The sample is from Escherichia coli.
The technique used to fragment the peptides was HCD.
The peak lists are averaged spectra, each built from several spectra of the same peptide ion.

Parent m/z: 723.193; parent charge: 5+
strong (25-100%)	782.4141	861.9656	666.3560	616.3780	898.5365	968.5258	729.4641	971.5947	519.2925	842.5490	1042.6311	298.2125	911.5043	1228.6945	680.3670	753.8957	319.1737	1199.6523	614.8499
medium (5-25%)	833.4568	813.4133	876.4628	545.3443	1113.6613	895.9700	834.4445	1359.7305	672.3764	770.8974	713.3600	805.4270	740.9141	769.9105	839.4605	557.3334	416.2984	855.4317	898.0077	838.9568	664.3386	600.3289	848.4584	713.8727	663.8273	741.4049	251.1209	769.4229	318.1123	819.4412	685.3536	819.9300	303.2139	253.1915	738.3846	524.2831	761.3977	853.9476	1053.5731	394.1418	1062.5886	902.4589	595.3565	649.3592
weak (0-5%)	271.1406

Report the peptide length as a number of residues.
35 amino acid residues.

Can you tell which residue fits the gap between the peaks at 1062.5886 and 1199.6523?
Between the peaks lies a gap of 137.0637, matching histidine (H), for which the residue mass is 137.0589.

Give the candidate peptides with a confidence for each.
LALVGDAAHTIHPLAGQGVNLGFMDAAELIAELKR, probability 99%

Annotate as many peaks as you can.
303.2139: y2 +KR
416.2984: y3 +L
545.3443: y4 +E
616.3780: y5 +A
729.4641: y6 +I
842.5490: y7 +L
971.5947: y8 +E
1042.6311: y9 +A
1113.6613: y10 +A
557.3334: y10²⁺
1228.6945: y11 +D
614.8499: y11²⁺
1359.7305: y12 +M
680.3670: y12²⁺
753.8957: y13²⁺ +F
782.4141: y14²⁺ +G
838.9568: y15²⁺ +L
895.9700: y16²⁺ +N
298.2125: b3 +LAL
848.4584: b9
1062.5886: b11 +TI
1199.6523: b12 +H
600.3289: b12²⁺
740.9141: b15²⁺ +PLA
769.4229: b16²⁺ +G
833.4568: b17²⁺ +Q
861.9656: b18²⁺ +G
911.5043: b19²⁺ +V
968.5258: b20²⁺ +N
1053.5731: b22²⁺ +LG
271.1406: int. GVN
318.1123: int. MDA
394.1418: int. FMD
524.2831: int. PLAGQG
741.4049: b15²⁺ M+1
839.4605: y15²⁺ M+1

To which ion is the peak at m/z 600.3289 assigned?
The m/z 600.3289 peak is b12²⁺, meaning the first 12 residues (LALVGDAAHTIH), charge 2+.

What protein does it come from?
2-octaprenylphenol hydroxylase (ubiI, P25535), residues 284 to 318.

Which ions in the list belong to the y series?
y2, y3, y4, y5, y6, y7, y8, y9, y10, y11, y12, y13, y14, y15 and y16.